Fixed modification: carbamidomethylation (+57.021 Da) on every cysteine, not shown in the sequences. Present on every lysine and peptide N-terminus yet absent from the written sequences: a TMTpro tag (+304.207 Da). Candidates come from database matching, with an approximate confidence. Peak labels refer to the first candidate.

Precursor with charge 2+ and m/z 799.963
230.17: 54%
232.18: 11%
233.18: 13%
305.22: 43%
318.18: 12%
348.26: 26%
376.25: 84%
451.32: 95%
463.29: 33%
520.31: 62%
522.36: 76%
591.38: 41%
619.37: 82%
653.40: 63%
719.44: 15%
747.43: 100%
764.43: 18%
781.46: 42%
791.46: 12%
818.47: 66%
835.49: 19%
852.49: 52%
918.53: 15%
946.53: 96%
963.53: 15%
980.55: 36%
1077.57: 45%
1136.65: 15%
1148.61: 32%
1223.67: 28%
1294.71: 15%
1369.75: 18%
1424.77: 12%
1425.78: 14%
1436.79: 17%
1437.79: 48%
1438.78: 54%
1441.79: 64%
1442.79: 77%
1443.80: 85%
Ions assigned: 451.32 = y1 +K | 522.36 = y2 +A | 653.40 = y3 +M | 781.46 = y4 +Q | 852.49 = y5 +A | 980.55 = y6 +Q | 1136.65 = y8 +GV | 1223.67 = y9 +S | 376.25 = b1 +A | 463.29 = b2 +S | 520.31 = b3 +G | 619.37 = b4 +V | 747.43 = b5 +Q | 818.47 = b6 +A | 946.53 = b7 +Q | 1077.57 = b8 +M | 1148.61 = b9 +A | 764.43 = y4-NH3 | 963.53 = y6-NH3 | 348.26 = a1 | 591.38 = a4 | 719.44 = a5 | 918.53 = a7 | 791.46 = prec-NH3++ | 305.22 = tag ion
Possible peptides:
  ASGVQAQMAK: confident, 99%
Formula: C56[13C]14H121N15[15N]4O20S; Monoisotopic mass: 1597.9107 Da; Intensity explained: 70%; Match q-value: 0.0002; Residues whose order the peaks leave open: none

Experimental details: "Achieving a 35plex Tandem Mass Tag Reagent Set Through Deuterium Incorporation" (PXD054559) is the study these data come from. Material from Homo sapiens was analysed. Digestion: trypsin. MS2 fragmentation method: HCD.